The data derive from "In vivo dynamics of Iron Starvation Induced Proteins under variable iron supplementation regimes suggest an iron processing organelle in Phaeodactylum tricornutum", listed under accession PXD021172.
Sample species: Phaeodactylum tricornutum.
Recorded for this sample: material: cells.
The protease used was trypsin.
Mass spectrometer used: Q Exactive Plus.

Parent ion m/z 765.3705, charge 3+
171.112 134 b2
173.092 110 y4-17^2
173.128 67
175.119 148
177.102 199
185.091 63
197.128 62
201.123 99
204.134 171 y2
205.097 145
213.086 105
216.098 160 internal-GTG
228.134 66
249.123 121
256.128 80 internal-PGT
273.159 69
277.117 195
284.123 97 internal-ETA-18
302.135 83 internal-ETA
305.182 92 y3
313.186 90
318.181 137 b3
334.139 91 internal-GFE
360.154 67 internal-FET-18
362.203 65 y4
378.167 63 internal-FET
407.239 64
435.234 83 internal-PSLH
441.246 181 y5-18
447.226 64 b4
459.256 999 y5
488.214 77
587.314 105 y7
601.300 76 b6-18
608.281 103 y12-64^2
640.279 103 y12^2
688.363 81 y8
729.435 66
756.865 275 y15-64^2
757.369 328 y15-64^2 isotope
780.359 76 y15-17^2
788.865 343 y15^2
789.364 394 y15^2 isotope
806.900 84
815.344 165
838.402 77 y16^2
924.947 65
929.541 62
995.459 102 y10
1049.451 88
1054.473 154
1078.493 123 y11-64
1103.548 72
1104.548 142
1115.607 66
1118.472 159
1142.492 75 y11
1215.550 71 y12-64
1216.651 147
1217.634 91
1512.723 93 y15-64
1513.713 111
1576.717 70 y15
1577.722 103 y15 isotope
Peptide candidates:
1. LGFETAVPSLHM[+15.9949]C[+57.0215]FTGAPGTGK (99%)
Formula: C101H156N26O31S2
Monoisotopic mass: 2293.0871 Da
Bonds covered: 14 of 21
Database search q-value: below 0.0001
Organism: Phaeodactylum tricornutum
Neutral mass: 2293.090 Da
Residues the ladder does not order: L1-G2, T5-A6, P8-L10, C13-F14, G16-A17, G21-K22